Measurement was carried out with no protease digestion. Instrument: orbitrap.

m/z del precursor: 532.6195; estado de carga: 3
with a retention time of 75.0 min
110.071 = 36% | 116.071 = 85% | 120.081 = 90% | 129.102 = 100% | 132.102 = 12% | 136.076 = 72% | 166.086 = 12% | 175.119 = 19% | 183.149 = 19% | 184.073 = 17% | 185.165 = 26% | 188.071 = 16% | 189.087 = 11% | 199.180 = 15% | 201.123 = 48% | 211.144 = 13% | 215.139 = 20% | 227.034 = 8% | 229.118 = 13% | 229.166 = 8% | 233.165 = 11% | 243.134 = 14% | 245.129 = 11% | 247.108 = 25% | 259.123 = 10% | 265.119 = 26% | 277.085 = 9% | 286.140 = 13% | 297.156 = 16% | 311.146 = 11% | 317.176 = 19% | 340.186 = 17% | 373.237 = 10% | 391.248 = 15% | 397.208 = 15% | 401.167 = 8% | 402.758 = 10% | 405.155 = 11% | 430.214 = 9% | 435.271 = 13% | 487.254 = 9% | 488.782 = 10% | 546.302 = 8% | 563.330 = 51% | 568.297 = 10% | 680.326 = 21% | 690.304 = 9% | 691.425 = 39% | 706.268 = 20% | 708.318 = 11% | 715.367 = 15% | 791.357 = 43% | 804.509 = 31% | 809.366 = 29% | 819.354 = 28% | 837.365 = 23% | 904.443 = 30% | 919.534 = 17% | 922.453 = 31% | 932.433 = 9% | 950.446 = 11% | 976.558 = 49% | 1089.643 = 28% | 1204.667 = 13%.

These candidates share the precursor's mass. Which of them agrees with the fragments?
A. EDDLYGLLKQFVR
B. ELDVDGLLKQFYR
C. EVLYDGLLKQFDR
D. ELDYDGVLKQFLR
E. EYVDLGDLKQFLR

Selected: E, EYVDLGDLKQFLR. Looking at matched b and y ions, we get 1 for A, 2 for B, 6 for C, 7 for D and 11 for E.

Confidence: 0.99
Interpreted peaks: y1 at 175.12, y3 at 435.27, y4 at 563.33, y5 at 691.43, y6 at 804.51, y6^2 at 402.76, y7 at 919.53, y8 at 976.56, y8^2 at 488.78, y9 at 1089.64, y10 at 1204.67, y4-NH3 at 546.30, a2 at 265.12, int. DLG at 286.14, int. DLGD at 401.17, immonium F at 120.08, immonium Y at 136.08